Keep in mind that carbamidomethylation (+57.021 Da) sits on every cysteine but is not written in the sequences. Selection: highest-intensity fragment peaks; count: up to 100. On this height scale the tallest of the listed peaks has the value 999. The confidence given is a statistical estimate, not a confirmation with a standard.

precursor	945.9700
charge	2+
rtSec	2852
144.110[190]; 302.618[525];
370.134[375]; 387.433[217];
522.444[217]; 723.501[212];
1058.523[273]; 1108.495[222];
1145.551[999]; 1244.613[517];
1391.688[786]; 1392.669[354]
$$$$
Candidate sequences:
1. QSNGLFVSNVENEQAVR (prob. 0.90)
Formula: C79H127N25O29
Theoretical neutral mass: 1889.9232 Da
Precursor error: +1.2 ppm
Cleavages seen: 4 of 16
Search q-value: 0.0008
Protein match: Uncharacterized protein (ASPBRDRAFT_256920, A0A1L9V2R8)
Protein positions: 537-553
Protein's organism: Aspergillus brasiliensis
Measured neutral mass: 1889.925 Da
Order not fixed by the main ion series: Q1-L5, N9-R17
Interpreted peaks:
b4-NH3 370.134
y9 1058.523
y10 1145.551
y11 1244.613
y12 1391.688

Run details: The analysed material came from Aspergillus brasiliensis CBS 101740. Conditions of this sample: strain: CBS 101740; material: conidia; treatment: untreated control; dose: 0 J/cm2. Protease used: trypsin. Acquisition instrument: Q Exactive HF.